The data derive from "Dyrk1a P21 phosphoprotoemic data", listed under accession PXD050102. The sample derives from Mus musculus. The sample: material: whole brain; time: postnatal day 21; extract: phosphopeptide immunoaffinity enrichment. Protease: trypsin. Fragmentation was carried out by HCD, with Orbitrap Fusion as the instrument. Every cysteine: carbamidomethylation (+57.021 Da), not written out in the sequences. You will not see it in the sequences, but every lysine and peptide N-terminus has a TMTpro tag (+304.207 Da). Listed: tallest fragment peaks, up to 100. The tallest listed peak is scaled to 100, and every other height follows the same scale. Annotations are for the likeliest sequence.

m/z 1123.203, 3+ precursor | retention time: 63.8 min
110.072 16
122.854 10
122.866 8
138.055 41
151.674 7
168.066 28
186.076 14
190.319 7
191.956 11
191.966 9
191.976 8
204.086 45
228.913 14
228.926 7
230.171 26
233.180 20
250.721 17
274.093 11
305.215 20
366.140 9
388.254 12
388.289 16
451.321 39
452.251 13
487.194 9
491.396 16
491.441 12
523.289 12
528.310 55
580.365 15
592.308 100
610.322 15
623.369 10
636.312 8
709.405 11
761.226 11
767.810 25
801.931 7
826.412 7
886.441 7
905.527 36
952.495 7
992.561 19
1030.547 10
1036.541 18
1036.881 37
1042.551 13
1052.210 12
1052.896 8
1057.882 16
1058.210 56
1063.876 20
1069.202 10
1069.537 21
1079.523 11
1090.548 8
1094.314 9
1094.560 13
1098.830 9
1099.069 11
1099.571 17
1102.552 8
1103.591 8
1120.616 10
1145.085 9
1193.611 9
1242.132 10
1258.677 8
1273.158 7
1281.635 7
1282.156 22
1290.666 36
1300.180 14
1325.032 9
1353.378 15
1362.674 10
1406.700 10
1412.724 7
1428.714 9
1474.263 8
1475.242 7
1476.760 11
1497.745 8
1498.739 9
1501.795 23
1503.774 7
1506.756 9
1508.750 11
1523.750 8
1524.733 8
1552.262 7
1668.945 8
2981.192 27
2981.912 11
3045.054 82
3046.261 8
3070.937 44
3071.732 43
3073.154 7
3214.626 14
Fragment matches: {"451.321": "y1", "580.365": "y2", "709.405": "y3", "905.527": "y5", "992.561": "y6", "1120.616": "y7", "1501.795": "y10", "801.931": "y11²⁺", "452.251": "b1", "523.289": "b2", "1103.591": "y7-NH3", "1145.085": "y19-H3PO4²⁺", "1193.611": "y20-H3PO4²⁺", "1242.132": "y21-H3PO4²⁺", "1290.666": "y22-H3PO4²⁺", "592.308": "b3-H3PO4", "1090.548": "precursor-H3PO4³⁺", "110.072": "imm. H", "305.215": "tag ion"}
First choice: M(ox)AS(ph)PPPS(ph)GPPSAAHTPFHQSPVEEK 50% / M(ox)AS(ph)PPPSGPPS(ph)AAHTPFHQSPVEEK 35% / M(ox)AS(ph)PPPSGPPSAAHT(ph)PFHQSPVEEK 10%
Protein: Microtubule-associated protein 1A (Map1a, Q9QYR6)
Location: 989-1013
Protein's organism: Mus musculus